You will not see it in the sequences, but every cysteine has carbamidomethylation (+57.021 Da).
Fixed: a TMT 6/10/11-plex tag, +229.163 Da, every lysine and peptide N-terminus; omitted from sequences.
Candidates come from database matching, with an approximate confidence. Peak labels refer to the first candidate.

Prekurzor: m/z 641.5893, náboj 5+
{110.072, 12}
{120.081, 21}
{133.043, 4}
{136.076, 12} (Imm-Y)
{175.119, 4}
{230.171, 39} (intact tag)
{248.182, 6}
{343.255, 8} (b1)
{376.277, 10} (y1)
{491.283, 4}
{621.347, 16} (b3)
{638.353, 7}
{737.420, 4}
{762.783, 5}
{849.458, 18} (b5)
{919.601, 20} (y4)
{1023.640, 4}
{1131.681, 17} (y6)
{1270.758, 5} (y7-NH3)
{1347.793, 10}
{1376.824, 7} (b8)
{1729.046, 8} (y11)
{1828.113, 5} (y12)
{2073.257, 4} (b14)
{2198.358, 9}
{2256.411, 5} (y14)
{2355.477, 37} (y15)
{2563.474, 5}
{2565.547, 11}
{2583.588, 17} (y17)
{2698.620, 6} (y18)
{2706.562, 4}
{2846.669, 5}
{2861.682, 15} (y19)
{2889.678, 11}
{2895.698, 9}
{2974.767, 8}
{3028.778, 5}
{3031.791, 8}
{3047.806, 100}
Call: LYDIDVAKVNTLIRPDGEKK
Assignment confidence: high, 99%
Bond coverage: 10 of 19
Protein match: Large ribosomal subunit protein uL23 (RPL23A, P62750)
Location: 116-135
Species: Homo sapiens
Order not shown by the fragments: I4-D5, A7-K8, N10-R14, P15-D16, G17-K19

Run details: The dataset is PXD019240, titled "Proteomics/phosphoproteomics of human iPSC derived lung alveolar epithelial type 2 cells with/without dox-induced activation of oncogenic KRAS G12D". This sample is of Homo sapiens origin. Sample details: strain: iPSC line with NKX2-1 GFP and SFTPC tdTomato reporters; material: iPSC-derived alveolar epithelial type 2 cells; genotype: doxycycline-inducible KRAS G12D in AAVS1; extract: whole proteome; tmt mix: doxycycline vs vehicle. Protein cleavage by trypsin. Tandem mass spectra were obtained on Q Exactive HF-X. Multiply charged fragments may be listed at their singly charged m/z, since the data were charge-deconvoluted.